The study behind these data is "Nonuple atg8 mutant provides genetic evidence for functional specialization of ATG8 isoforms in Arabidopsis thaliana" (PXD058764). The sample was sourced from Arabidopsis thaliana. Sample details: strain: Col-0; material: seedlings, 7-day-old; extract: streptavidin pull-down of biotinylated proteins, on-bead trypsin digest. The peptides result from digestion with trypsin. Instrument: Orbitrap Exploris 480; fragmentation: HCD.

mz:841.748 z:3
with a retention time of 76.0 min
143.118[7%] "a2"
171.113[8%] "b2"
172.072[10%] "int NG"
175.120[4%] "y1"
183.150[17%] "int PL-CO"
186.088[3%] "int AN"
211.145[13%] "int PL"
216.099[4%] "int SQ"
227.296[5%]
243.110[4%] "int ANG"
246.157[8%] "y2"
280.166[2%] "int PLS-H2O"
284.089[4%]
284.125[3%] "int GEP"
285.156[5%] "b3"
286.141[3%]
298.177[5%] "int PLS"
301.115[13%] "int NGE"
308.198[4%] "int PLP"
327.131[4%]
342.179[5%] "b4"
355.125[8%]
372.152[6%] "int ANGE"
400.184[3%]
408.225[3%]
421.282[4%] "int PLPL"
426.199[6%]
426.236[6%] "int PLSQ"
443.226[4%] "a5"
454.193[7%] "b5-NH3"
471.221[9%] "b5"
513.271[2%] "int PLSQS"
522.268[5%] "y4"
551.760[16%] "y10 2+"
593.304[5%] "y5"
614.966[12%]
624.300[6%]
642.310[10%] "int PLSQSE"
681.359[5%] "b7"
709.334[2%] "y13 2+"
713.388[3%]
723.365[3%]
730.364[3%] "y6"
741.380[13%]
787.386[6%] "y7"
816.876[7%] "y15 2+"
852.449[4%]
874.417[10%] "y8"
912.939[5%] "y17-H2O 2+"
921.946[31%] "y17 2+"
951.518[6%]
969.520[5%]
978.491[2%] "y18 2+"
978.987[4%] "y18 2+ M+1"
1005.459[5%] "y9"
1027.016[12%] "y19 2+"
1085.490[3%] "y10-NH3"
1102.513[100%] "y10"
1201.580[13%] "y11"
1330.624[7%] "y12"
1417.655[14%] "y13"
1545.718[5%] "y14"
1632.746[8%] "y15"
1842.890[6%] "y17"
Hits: {"VANGEPLPLSQSEVPMSGHAFEAR": "confident"}
PTMs: none
Theoretical neutral mass: 2522.2224 Da
Explained intensity: 83%
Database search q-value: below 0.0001
Observed mass: 2522.222 Da